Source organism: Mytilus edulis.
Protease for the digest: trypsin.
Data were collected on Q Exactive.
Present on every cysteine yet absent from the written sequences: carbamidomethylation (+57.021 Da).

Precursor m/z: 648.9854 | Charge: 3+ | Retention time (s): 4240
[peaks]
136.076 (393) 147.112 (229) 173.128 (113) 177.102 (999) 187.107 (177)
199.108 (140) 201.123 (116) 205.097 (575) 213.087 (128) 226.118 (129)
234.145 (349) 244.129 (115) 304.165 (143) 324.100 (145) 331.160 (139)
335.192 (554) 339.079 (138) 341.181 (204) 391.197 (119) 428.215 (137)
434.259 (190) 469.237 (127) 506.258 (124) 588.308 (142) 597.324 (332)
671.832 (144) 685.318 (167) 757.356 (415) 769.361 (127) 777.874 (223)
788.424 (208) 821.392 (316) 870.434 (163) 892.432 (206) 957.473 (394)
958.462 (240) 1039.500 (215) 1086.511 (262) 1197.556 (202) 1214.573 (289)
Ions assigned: a2 = 177.10; b2 = 205.10; y3 = 335.19; y6 = 757.36; y8 = 957.47; immonium Y = 136.08; y2 = 234.15; y5 = 597.32; y14++ = 821.39; y10 = 1214.57; y9 = 1086.51; y1 = 147.11; y13++ = 777.87; int. PDK = 341.18; y4 = 434.26; int. VS = 187.11; int. PDKQES = 685.32; y7 = 870.43; int. CY = 324.10; y11++ = 671.83; b3 = 304.17; int. SPDK = 428.22; int. PD = 213.09; int. PDKQ = 469.24; y13-NH3++ = 769.36; b4 = 391.20; int. SL = 201.12; int. DK = 244.13; int. SL-CO = 173.13
Call: GFVSPDKQESLCYVTSK
Match confidence: 99%
Molecular formula: C85H133N21O29S
Precursor error: +2.3 ppm
Intensity explained: 80%
Cleavages seen: 14 of 16
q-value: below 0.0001
Source protein: Nodal modulator 3,Nodal modulator 1,Nodal modulator 2 (MEDL_24300, A0A8S3RPJ4)
Observed mass: 1943.934 Da
Order not fixed by the main ion series: G1-F2, P5-D6